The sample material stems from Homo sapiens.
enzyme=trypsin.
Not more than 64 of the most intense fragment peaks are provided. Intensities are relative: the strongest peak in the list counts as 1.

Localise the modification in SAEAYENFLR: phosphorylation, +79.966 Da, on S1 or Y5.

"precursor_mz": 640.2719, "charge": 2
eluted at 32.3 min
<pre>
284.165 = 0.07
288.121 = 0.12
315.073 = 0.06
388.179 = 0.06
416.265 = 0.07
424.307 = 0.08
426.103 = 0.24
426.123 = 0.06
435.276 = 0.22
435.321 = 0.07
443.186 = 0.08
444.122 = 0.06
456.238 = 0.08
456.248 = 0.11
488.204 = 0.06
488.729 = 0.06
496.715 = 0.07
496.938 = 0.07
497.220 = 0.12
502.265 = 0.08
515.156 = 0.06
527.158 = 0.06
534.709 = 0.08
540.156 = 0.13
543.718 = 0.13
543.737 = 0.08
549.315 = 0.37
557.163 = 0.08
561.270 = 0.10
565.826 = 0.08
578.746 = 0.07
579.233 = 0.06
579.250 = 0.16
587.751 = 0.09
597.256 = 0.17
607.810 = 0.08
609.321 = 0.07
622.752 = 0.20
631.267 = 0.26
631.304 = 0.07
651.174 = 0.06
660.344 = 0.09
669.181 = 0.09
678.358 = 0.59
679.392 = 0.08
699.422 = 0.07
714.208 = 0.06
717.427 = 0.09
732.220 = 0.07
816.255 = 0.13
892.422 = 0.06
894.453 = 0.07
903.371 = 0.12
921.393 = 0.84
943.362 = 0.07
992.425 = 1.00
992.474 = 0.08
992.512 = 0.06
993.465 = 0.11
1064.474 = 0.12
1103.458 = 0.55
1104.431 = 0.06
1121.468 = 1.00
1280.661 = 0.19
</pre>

Y5 fits y6 at 921.393, y7 at 992.425 and y8 at 1121.468; the alternative, S1, fails to. The modification lies on Y5, hence SAEAY[Phospho]ENFLR.

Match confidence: 99%
Fragment ions:
  288.121 b3
  315.073 internal-AY[Phospho]
  435.276 y3
  488.204 y7-NH3^2
  496.715 y7^2
  515.156 internal-AEAY[Phospho]
  549.315 y4
  587.751 y9-H2O^2
  631.267 parent-H2O^2
  660.344 y5-H2O
  678.358 y5
  903.371 y6-H2O
  921.393 y6
  992.425 y7
  1103.458 y8-H2O
  1121.468 y8